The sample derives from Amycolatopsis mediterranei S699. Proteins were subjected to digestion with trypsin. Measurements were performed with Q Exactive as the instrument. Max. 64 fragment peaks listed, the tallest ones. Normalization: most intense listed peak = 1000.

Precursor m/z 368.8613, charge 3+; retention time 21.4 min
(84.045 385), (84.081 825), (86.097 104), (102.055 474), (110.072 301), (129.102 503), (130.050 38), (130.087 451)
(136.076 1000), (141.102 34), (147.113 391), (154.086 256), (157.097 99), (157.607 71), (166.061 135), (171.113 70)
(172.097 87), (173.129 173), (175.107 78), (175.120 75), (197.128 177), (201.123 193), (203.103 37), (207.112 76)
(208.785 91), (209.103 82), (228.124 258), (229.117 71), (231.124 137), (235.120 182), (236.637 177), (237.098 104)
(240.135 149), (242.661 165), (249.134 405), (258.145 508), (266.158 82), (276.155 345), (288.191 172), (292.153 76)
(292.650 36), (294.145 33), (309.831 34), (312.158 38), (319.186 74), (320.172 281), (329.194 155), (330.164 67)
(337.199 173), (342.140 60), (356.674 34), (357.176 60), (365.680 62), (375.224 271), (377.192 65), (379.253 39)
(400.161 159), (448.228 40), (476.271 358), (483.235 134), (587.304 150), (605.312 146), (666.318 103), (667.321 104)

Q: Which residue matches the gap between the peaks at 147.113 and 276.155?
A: Gap of 129.042 observed, consistent with residue mass 129.043 for glutamate (E).

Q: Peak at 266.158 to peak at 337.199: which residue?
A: Spacing 71.041 -> alanine (A), residue mass 71.037.

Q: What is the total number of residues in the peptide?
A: 9 residues in total.

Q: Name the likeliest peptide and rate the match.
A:
1. KHAYETVEK | almost certain, 99%

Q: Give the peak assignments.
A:
mz,ion
84.045,E-H2O immonium
84.081,K-NH3 immonium
102.055,E immonium
110.072,H immonium
129.102,y1-H2O
130.087,y1-NH3
136.076,Y immonium
147.113,y1
173.129,int TV-CO
201.123,int TV
209.103,int HA
229.117,int VE
249.134,b2-NH3
258.145,y2-H2O
266.158,b2
276.155,y2
312.158,int ETV-H2O
319.186,b3-H2O
320.172,b3-NH3
330.164,int ETV
337.199,b3
356.674,b6-H2O^2
365.680,b6^2
375.224,y3
476.271,y4
483.235,b4-NH3
587.304,y5-H2O
605.312,y5

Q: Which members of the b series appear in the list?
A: b2, b3 and b6.

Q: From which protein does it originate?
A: Phosphoribosylamine--glycine ligase (purD, A0A9R0P7T9), residues 386 to 394.